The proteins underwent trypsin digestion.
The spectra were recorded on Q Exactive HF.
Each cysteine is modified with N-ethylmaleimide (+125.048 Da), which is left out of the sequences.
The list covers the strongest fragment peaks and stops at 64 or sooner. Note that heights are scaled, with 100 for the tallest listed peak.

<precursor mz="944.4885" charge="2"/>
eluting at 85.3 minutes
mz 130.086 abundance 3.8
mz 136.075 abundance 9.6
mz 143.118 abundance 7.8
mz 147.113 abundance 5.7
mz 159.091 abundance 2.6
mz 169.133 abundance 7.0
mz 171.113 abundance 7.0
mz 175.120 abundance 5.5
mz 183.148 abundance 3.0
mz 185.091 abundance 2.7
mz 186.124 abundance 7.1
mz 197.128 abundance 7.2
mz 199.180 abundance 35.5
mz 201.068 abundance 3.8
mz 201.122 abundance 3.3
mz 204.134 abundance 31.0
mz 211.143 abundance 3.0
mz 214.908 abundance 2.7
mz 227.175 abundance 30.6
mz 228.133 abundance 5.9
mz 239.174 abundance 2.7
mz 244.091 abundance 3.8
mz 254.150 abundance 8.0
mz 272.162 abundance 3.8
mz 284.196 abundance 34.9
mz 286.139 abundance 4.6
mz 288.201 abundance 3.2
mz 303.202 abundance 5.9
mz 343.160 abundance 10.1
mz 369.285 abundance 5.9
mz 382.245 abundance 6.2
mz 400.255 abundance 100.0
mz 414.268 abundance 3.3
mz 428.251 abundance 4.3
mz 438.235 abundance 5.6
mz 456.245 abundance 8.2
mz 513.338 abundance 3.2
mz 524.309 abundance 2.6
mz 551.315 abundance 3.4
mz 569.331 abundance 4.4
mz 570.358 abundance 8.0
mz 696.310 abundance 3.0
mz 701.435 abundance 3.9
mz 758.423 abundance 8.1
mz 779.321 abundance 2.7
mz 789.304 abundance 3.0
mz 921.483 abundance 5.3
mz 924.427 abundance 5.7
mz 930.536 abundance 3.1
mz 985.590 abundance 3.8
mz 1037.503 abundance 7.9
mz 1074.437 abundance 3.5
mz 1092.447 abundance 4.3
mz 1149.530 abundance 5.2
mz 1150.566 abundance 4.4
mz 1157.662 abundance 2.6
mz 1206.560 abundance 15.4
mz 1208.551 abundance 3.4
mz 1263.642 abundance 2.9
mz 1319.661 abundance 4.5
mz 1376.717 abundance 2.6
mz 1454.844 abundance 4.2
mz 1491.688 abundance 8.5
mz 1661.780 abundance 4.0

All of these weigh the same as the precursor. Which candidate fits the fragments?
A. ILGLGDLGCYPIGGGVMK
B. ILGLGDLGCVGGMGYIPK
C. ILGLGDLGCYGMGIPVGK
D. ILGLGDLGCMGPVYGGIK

Option: C; peptide: ILGLGDLGCYGMGIPVGK.

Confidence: 0.99
Assignments:
147.113 → y1 +K
204.134 → y2 +G
303.202 → y3 +V
400.255 → y4 +P
513.338 → y5 +I
570.358 → y6 +G
758.423 → y8 +GM
921.483 → y9 +Y
1149.530 → y10 +C
1206.560 → y11 +G
1491.688 → y14 +GDL
227.175 → b2 +IL
284.196 → b3 +G
569.331 → b6 +LGD
130.086 → y1-NH3
186.124 → y2-H2O
382.245 → y4-H2O
551.315 → b6-H2O
199.180 → a2
143.118 → int LG-CO
169.133 → int PV-CO
171.113 → int LG
183.148 → int IP-CO
197.128 → int PV
211.143 → int IP
228.133 → int GLG
254.150 → int PVG
286.139 → int LGD
343.160 → int GLGD
136.075 → immonium Y